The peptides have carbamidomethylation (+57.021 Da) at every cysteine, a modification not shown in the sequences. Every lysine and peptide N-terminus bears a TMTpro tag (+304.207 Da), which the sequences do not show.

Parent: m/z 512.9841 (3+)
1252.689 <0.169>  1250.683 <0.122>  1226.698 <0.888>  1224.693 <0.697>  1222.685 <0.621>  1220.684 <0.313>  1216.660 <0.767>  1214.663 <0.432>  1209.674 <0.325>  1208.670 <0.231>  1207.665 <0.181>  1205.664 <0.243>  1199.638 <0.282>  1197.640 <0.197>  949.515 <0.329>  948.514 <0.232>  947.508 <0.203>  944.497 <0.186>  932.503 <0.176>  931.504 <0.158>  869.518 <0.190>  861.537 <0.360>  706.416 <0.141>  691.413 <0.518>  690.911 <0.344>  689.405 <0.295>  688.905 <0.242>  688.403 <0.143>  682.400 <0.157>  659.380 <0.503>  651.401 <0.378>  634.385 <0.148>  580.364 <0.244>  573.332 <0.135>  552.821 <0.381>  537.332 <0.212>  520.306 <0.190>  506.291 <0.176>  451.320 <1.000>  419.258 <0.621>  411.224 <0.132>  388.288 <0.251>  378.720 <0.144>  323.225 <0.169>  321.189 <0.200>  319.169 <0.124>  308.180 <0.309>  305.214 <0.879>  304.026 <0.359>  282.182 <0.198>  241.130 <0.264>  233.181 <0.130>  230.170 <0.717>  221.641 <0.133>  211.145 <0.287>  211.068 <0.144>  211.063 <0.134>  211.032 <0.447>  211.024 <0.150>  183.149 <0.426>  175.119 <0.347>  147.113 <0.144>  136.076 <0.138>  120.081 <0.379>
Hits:
* NTRPLAEK 99%
Calculated mass: 1535.9281 Da
Precursor mass error: +1.6 ppm
Bonds covered: 6 of 7
Neutral mass: 1535.930 Da
Residues whose order the peaks leave open: P4-L5
What each peak is:
- 451.320: y1
- 305.214: intact tag
- 419.258: b1
- 659.380: b3-NH3
- 651.401: y3
- 861.537: y5
- 580.364: y2
- 520.306: b2
- 869.518: b5-NH3
- 378.720: b4-NH3²⁺

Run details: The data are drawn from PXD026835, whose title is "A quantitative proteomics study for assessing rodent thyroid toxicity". The sample derives from Rattus norvegicus. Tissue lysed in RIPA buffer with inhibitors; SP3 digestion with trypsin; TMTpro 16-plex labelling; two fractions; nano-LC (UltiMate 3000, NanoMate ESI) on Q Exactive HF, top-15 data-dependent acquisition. Sample details: strain: Wistar (RjHan:WI), male; material: liver; fraction: 1. Protein digestion was performed with trypsin. For these measurements the instrument was Q Exactive HF and fragmentation was done by HCD.